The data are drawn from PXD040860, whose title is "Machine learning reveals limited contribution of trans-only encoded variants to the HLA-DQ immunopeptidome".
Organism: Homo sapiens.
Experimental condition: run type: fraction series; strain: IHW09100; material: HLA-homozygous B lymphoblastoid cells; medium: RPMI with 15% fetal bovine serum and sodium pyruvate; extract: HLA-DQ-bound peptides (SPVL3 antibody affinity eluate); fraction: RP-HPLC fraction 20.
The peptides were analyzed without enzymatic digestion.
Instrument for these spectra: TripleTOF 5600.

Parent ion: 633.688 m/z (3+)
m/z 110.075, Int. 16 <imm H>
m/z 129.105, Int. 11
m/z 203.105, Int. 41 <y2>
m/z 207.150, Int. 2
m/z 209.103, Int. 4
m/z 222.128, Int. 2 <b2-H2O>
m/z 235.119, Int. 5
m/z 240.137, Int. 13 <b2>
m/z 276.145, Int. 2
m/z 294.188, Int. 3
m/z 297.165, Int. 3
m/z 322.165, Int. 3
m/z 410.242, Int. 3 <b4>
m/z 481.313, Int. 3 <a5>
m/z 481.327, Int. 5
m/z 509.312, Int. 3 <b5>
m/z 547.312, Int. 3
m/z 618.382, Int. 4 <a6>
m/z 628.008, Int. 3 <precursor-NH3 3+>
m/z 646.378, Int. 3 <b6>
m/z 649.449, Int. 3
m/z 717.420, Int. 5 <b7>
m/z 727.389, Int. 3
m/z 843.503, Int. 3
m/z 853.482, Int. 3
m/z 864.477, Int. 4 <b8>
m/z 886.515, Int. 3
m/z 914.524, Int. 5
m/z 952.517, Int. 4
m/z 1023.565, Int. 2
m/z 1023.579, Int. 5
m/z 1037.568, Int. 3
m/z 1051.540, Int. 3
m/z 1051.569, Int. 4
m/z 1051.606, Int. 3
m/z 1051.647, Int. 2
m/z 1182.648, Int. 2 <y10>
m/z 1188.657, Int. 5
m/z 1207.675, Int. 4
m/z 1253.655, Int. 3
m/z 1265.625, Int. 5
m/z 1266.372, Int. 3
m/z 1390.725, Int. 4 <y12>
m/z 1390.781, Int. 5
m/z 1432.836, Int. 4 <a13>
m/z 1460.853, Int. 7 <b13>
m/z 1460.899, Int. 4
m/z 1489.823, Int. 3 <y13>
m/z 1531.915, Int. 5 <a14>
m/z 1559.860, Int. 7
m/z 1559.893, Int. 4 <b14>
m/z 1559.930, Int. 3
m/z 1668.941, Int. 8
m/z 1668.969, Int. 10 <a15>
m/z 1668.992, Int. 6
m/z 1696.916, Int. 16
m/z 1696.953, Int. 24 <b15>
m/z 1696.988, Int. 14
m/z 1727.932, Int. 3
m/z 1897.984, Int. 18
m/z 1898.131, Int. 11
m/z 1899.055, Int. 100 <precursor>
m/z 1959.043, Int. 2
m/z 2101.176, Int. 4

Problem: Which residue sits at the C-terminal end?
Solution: S (serine).

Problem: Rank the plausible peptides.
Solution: [Gln->pyro-Glu]-QKIGVHAFQQRLAVHPS (99%)

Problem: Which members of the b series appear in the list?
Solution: b2, b4, b5, b6, b7, b8, b13, b14 and b15.

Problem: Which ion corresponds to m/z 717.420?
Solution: The ion at m/z 717.420 is b7, corresponding to the first 7 residues (QKIGVHA), charge 1+.

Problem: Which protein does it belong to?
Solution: Ubiquitin-like protein ISG15 (ISG15, P05161), residues 34 to 50.